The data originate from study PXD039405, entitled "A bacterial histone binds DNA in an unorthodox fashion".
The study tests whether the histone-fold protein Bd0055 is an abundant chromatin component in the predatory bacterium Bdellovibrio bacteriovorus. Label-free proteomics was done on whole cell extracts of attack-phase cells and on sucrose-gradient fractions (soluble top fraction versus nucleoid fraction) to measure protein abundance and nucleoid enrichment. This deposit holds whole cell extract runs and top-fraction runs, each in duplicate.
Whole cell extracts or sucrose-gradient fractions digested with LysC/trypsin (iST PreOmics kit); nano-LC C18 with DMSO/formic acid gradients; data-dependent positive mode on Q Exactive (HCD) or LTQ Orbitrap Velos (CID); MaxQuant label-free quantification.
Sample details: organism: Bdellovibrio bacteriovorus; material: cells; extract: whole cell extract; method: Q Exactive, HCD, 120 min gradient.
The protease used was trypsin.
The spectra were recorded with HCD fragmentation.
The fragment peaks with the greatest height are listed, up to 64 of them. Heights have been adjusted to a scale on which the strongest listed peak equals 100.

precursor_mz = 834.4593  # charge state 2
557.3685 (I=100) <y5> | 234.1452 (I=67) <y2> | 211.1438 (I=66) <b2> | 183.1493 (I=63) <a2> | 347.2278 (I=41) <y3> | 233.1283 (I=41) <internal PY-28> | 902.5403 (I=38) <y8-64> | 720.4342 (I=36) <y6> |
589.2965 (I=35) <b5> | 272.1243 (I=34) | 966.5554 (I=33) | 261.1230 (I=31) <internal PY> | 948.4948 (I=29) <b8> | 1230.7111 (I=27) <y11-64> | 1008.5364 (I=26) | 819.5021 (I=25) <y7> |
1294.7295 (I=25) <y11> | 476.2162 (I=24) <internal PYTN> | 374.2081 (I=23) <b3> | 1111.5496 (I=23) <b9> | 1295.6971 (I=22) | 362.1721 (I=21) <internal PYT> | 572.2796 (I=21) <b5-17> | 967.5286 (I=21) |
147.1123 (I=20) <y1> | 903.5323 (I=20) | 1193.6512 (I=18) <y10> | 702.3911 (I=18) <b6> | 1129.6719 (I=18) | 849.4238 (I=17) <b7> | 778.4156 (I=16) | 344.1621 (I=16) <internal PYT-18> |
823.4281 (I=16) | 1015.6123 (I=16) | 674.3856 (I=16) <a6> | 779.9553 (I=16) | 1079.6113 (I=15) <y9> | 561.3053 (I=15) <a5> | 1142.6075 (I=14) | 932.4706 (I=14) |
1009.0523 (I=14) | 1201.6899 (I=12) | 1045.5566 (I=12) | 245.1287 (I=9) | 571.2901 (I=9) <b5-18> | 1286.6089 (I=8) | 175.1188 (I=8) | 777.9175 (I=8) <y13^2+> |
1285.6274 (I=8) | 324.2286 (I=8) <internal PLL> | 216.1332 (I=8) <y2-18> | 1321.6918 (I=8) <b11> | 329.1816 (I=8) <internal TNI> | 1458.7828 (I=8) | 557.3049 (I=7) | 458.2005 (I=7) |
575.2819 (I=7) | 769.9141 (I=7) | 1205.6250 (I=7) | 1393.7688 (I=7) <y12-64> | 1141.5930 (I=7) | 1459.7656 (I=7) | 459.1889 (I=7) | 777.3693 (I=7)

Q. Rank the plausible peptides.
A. LPYTNIM(+15.99)VYPLLSK, firm

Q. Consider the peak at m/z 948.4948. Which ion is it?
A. The m/z 948.4948 peak is b8, meaning the first 8 residues (LPYTNIMV), charge 1+.

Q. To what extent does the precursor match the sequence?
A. The mass error is +2.2 ppm, as the calculated m/z is 834.4575.

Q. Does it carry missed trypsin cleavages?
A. No site was missed.